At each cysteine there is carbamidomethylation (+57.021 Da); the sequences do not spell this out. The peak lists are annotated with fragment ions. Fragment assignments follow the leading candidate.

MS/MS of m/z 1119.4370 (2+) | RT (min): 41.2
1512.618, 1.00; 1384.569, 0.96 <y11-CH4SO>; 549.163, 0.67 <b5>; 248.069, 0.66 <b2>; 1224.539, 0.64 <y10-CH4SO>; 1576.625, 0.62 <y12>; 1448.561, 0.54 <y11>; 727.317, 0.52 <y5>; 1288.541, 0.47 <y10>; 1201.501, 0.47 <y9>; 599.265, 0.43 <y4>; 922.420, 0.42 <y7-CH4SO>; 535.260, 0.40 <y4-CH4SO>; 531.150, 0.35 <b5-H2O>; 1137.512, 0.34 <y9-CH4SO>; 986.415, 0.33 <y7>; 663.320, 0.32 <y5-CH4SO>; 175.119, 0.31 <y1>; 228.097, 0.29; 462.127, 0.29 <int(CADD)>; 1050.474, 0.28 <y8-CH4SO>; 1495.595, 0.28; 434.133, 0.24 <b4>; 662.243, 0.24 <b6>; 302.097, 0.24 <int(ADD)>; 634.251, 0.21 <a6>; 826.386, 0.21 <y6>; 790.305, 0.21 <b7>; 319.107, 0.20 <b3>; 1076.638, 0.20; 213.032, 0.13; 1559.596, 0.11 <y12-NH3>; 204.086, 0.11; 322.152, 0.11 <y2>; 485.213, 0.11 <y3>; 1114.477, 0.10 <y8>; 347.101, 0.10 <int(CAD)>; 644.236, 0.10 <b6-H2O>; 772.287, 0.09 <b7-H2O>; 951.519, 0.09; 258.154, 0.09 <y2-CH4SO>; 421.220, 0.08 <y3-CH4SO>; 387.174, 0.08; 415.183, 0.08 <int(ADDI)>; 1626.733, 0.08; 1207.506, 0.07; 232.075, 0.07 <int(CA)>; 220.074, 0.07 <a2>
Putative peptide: SCADDIQCSSQCVQNYM[+15.9949]R 0.99
Mods: oxidation on M17
Molecular formula: C85H136N28O35S4
Monoisotopic mass: 2236.8606 Da
Precursor mass error: -0.5 ppm
Residues the ladder does not order: S1-C2

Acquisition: The biological source of the sample is Dreissena polymorpha. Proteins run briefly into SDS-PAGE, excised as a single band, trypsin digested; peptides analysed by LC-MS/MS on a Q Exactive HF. Digested with trypsin.